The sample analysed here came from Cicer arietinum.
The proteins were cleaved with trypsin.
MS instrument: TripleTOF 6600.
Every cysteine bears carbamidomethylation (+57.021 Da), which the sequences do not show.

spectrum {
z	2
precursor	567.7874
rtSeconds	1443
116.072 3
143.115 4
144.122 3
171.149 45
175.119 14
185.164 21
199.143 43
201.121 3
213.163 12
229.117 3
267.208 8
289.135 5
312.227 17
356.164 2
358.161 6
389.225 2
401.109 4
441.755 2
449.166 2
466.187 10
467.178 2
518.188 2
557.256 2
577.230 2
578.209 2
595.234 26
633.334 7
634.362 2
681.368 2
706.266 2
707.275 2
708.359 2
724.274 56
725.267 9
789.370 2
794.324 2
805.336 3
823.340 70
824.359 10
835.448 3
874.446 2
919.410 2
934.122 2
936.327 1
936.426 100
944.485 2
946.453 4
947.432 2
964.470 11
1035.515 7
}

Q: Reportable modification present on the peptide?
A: No modification to report.

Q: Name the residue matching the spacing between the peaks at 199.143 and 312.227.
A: The residue mass of leucine or isoleucine (L/I) is 113.084, which matches the gap of 113.084.

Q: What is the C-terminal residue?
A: The residue is arginine (R).

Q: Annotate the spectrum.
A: a2 at 171.149, y1 at 175.119, b2 at 199.143, internal VE-CO at 201.121, internal VE at 229.117, y2-NH3 at 289.135, b3 at 312.227, internal VEE at 358.161, y3-NH3 at 449.166, y3 at 466.187, internal VEEC at 518.188, y4-NH3 at 578.209, y4 at 595.234, y5-H2O at 706.266, y5 at 724.274, y6-H2O at 805.336, y6 at 823.340, y7-NH3 at 919.410, y7 at 936.426

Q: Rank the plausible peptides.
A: VVIVEECMR
Conf.: 99%

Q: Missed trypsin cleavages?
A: Zero.